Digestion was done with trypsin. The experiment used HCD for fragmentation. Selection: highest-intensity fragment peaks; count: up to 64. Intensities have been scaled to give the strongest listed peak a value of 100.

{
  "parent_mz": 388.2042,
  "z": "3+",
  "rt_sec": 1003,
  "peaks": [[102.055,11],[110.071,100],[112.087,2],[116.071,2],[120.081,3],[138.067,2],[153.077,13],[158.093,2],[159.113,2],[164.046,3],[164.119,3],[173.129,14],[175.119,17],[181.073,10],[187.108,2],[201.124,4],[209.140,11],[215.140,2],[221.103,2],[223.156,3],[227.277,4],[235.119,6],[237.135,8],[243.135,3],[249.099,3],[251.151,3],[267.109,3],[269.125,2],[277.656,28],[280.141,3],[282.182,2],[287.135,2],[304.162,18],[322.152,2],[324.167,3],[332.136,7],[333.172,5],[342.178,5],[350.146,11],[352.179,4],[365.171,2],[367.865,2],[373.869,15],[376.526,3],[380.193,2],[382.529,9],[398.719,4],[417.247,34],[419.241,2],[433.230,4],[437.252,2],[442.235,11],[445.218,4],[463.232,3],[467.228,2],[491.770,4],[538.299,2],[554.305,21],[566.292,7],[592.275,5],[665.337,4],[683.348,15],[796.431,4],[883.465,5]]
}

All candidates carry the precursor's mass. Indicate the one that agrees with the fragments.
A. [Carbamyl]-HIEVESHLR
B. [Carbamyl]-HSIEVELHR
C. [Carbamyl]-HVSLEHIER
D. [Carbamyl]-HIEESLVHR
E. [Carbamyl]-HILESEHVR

Option C. b and y ions matched to peaks: 3 for A, 5 for B, 14 for C, 3 for D and 4 for E.

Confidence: good
Peak labels: y1 = 175.119, y2 = 304.162, y3 = 417.247, y4 = 554.305, y4²⁺ = 277.656, y5 = 683.348, y5²⁺ = 342.178, y6 = 796.431, y6²⁺ = 398.719, y7 = 883.465, y7²⁺ = 442.235, y8²⁺ = 491.770, b1 = 181.073, b2 = 280.141, y1-NH3 = 158.093, y2-NH3 = 287.135, y5-H2O = 665.337, y5-H2O²⁺ = 333.172, y7-H2O²⁺ = 433.230, a1 = 153.077, prec-NH3³⁺ = 382.529, int VS-CO = 159.113, int SL-CO = 173.129, int VS = 187.108, int SL = 201.124, int LE-CO = 215.140, int HI-CO = 223.156, int LE = 243.135, int EH-H2O = 249.099, int HI = 251.151, int EH = 267.109, int LEH = 380.193, int SLEH = 467.228, imm(E) = 102.055, imm(H) = 110.071, imm(R-NH3) = 112.087